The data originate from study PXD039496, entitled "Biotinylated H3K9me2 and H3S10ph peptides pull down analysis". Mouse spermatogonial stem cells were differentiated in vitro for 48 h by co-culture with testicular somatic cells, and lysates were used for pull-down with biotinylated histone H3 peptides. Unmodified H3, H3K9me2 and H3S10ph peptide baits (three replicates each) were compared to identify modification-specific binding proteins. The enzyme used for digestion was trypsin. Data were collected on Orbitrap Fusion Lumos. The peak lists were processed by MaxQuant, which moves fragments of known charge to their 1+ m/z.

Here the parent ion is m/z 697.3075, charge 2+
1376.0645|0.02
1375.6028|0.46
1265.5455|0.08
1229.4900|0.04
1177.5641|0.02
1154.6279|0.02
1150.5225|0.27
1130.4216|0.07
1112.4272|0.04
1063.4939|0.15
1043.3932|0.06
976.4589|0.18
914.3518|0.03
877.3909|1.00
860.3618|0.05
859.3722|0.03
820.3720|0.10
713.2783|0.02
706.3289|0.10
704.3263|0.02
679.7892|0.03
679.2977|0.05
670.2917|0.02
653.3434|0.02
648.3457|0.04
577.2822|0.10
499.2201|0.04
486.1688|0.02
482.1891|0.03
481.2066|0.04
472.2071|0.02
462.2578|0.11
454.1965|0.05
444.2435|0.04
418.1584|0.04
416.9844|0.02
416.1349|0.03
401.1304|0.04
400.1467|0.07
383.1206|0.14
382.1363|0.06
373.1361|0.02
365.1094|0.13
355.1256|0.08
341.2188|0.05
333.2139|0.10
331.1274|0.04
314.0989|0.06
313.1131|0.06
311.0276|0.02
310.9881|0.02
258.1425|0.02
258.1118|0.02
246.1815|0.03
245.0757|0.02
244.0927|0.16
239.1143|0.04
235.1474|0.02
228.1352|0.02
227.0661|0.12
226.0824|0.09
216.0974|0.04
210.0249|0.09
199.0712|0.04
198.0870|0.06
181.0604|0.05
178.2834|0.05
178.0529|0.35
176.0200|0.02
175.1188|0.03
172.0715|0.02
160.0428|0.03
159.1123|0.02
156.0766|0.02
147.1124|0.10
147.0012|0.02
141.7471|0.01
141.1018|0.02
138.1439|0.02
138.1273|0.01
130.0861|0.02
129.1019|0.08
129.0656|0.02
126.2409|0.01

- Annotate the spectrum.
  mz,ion
147.1124,y1 +K
246.1815,y2 +V
333.2139,y3 +S
462.2578,y4 +E
577.2822,y5 +D
706.3289,y6 +E
820.3720,y7 +N
877.3909,y8 +G
976.4589,y9 +V
1063.4939,y10 +S
1150.5225,y11 +S
1265.5455,y12 +D
244.0927,b2 +QD
331.1274,b3 +S
418.1584,b4 +S
129.1019,y1-H2O
130.0861,y1-NH3
444.2435,y4-H2O
859.3722,y8-H2O
860.3618,y8-NH3
226.0824,b2-H2O
227.0661,b2-NH3
313.1131,b3-H2O
314.0989,b3-NH3
400.1467,b4-H2O
401.1304,b4-NH3
499.2201,b5-H2O
914.3518,b9-H2O
1043.3932,b10-H2O
1130.4216,b11-H2O
1229.4900,b12-H2O
216.0974,a2
172.0715,internal GN
245.0757,internal ED

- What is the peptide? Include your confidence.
  QDSSVGNEDESVK
Conf.: 99%

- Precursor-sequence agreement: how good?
  Calculated m/z 697.3075 implies an error of 0.0 ppm.

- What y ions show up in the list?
  y1, y2, y3, y4, y5, y6, y7, y8, y9, y10, y11 and y12.